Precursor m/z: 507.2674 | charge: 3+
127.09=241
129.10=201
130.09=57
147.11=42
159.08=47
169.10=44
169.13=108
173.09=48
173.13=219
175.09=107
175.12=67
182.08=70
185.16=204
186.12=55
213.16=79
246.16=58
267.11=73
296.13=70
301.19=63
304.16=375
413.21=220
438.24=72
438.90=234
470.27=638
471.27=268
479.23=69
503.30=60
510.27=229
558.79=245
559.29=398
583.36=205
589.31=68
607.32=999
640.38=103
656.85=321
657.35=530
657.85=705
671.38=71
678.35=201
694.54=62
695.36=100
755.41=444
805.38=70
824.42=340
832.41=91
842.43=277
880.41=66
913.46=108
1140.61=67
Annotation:
b2-NH3^2: 127.09
y1-H2O: 129.10
y1-NH3: 130.09
y1: 147.11
int(SA): 159.08
int(AP): 169.10
int(HE): 267.11
y5^2: 304.16
y3: 413.21
b4: 470.27
y4: 510.27
b5: 583.36
y5-H2O: 589.31
y5: 607.32
b6: 640.38
y6: 678.35
b7: 755.41
b8-H2O: 824.42
b8: 842.43
y8: 880.41
b9: 913.46
Plausible peptides:
1. RLAELGDSAPPHEK: 99%
Mods: none
Chemical formula: C65H106N20O22
Error: +0.9 ppm
Share of listed intensity explained: 52%
Residues the ladder does not order: R1-E4, H12-E13

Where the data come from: The protease used was trypsin. Acquired on Q Exactive with HCD.